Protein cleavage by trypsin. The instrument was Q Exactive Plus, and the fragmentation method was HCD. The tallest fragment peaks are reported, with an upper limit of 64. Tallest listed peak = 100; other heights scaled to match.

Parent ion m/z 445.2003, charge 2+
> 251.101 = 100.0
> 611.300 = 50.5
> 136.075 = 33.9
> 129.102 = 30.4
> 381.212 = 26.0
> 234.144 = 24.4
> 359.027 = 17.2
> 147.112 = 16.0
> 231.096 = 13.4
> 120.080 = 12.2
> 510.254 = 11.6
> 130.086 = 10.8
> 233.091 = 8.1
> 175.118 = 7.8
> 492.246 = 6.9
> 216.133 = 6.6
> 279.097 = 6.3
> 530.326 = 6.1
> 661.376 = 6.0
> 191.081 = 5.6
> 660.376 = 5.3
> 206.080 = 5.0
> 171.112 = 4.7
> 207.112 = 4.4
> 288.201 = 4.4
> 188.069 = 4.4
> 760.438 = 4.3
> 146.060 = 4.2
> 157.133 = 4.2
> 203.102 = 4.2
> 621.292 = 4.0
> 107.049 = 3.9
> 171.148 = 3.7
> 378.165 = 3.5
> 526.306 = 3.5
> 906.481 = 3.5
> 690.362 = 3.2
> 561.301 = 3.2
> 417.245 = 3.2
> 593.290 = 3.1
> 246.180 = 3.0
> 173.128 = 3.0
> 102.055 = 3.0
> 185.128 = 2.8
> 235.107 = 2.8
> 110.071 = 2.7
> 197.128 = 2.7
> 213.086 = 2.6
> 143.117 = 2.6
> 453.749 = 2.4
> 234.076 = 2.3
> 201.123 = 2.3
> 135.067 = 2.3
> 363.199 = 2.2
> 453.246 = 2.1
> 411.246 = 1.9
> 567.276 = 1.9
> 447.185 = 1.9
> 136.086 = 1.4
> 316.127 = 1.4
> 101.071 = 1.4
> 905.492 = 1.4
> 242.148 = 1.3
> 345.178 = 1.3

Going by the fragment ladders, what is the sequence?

In neutral form, the 2+ precursor at m/z 445.2003 has a mass of 888.386 Da.

y ladder (C-terminus first), start = water + proton (19.018):
y1 147.112: +128.094 = K
y2 234.144: +87.032 = S
y3 381.212: +147.068 = F
y4 510.254: +129.042 = E
y5 611.300: +101.046 = T
From the last y ion to the intact peptide (MH+): 278.09 = a mass that would fit D + Y, or F + M, or M + M(+15.99)

The steps fix [278.09]TEFSK, where a mass stands for residues that they leave open.

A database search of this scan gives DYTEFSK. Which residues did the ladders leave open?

278.09 Da is DY, whose residues add up to 278.090.
The peptide's calculated mass is 888.387 Da.

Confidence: firm
Interpreted peaks:
147.112: y(1)
234.144: y(2)
381.212: y(3)
510.254: y(4)
611.300: y(5)
279.097: b(2)
129.102: y(1)-H2O
130.086: y(1)-NH3
216.133: y(2)-H2O
363.199: y(3)-H2O
492.246: y(4)-H2O
593.290: y(5)-H2O
251.101: a(2)
203.102: int(TE-CO)
207.112: int(FS-CO)
213.086: int(TE-H2O)
231.096: int(TE)
235.107: int(FS)
378.165: int(TEF)
102.055: Imm-E
120.080: Imm-F
136.075: Imm-Y